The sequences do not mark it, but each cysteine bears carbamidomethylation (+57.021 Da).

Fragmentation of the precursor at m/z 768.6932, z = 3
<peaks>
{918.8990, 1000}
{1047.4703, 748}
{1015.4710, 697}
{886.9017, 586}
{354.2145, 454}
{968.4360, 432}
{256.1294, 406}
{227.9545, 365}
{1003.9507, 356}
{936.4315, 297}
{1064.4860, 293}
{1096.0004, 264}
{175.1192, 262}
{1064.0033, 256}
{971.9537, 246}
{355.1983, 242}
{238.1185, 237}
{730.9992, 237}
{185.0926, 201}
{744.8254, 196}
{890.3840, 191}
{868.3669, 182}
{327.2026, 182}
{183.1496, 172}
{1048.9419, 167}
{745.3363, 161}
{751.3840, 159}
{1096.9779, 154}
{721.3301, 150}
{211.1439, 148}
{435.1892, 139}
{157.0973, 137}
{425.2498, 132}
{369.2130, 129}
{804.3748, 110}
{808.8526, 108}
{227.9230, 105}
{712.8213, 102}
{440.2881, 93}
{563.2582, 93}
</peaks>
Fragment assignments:
175.1192  y1
563.2582  y4
721.3301  y6
868.3669  y7
744.8254  y13^2+
808.8526  y14^2+
890.3840  y15^2+
918.8990  y16^2+
968.4360  y17^2+
1003.9507  y18^2+
1047.4703  y19^2+
1096.0004  y20^2+
730.9992  y20^3+
211.1439  b2
369.2130  b4
886.9017  y16-CH4SO^2+
936.4315  y17-CH4SO^2+
971.9537  y18-CH4SO^2+
1015.4710  y19-CH4SO^2+
183.1496  a2
157.0973  internal VG
185.0926  internal PS
238.1185  internal PSA-H2O
256.1294  internal PSA
355.1983  internal PSAV
Sequences that fit: {"IPSAVGYQPTLATDM(+15.99)GTMQER + a sodium ion in place of a proton (+21.982 Da) (site open)": "strong, 90%"}
Observed mass: 2303.058 Da

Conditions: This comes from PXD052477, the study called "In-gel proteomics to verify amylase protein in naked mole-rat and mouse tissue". Species in the dataset: Mus musculus and Heterocephalus glaber. Recorded for this sample: extract: in-gel tryptic digest. The sample was digested using trypsin. The measurements used Orbitrap Exploris 480 as the mass spectrometer and HCD for fragmentation.